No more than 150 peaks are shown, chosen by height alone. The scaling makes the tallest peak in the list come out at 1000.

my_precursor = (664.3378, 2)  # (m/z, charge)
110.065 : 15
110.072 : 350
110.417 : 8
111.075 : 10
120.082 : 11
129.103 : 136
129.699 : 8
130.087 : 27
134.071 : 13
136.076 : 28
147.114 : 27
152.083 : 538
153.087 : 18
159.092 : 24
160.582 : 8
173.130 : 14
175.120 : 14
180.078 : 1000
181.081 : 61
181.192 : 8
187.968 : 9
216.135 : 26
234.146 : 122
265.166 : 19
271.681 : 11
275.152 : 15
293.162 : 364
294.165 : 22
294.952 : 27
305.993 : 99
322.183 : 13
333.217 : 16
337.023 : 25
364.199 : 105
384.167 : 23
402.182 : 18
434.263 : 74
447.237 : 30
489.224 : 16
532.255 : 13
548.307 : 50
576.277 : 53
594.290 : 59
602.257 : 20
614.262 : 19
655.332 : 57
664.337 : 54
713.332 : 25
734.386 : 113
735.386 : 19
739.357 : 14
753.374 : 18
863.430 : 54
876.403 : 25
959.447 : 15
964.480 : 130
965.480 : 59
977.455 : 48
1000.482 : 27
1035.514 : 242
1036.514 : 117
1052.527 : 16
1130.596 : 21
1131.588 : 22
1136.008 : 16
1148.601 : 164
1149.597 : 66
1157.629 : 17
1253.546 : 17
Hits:
1. (+42.01)-HLATEWNTVSK (very strong)
PTMs: acetylation on the N-terminus; Cleavages seen: 10 of 10; Precursor neutral mass: 1326.661 Da; Order taken from the database: none
Peak annotations:
immonium H 110.072
immonium H isotope 111.075
y1-H2O 129.103
y1-NH3 130.087
y1 147.114
a1 152.083
a1 isotope 153.087
immonium W 159.092
b1 180.078
b1 isotope 181.081
y2-H2O 216.135
y2 234.146
a2 265.166
b2-H2O 275.152
b2 293.162
b2 isotope 294.165
y3 333.217
b3 364.199
internal WNT-H2O 384.167
internal WNT 402.182
y4 434.263
b4-H2O 447.237
y5 548.307
b5-H2O 576.277
b5 594.290
precursor-H2O²⁺ 655.332
precursor²⁺ 664.337
y6 734.386
y6 isotope 735.386
y7 863.430
b7-H2O 876.403
y8 964.480
y8 isotope 965.480
b8-H2O 977.455
y9 1035.514
y9 isotope 1036.514
y10-H2O 1130.596
y10 1148.601
y10 isotope 1149.597

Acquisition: Source species: Homo sapiens. Proteins were subjected to digestion with trypsin. The fragmentation method was HCD.